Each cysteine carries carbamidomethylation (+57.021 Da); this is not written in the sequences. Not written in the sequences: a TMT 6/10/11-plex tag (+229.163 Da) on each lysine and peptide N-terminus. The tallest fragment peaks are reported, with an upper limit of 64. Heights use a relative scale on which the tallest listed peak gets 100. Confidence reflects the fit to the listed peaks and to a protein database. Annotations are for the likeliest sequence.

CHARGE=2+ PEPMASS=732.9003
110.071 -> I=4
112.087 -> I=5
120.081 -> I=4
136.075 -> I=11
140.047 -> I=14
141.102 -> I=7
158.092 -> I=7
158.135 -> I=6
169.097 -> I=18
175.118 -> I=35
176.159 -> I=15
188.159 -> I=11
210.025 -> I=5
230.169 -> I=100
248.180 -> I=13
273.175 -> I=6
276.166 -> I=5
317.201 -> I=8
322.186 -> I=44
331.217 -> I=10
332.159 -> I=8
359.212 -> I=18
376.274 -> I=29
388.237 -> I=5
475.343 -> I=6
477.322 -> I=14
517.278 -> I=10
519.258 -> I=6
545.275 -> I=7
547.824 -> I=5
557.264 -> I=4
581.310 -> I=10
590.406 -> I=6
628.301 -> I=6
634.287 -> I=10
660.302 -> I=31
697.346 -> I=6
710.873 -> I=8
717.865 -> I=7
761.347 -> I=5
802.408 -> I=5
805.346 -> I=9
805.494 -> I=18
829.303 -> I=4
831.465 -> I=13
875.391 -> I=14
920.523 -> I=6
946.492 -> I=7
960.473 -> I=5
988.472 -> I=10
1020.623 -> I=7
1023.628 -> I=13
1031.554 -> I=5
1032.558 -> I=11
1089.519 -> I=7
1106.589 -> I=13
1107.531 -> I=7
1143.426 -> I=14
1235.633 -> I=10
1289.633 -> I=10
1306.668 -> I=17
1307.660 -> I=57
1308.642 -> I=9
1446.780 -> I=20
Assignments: tag ion at 230.169 | a1 at 331.217 | b1 at 359.212 | y1 at 376.274 | a2 at 388.237 | y2 at 477.322 | a3 at 517.278 | b3 at 545.275 | y3 at 590.406 | b4 at 660.302 | b5 at 761.347 | y5 at 805.494 | b6 at 875.391 | y6 at 920.523 | b7 at 988.472 | y7-H2O at 1031.554 | b8 at 1089.519 | y8 at 1106.589
Proposed sequence: EGEDTNLTK (99%)
Mods: only the fixed ones | Precursor mass error: -0.9 ppm | Cleavages seen: 7 of 8 | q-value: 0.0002 | Observed mass: 1463.786 Da | Stretches of unproven order: G2-E3

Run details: Derived from Nematostella vectensis. The sample: material: decellularized mesoglea (extracellular matrix). Cleaved with trypsin. The instrument used was Q Exactive.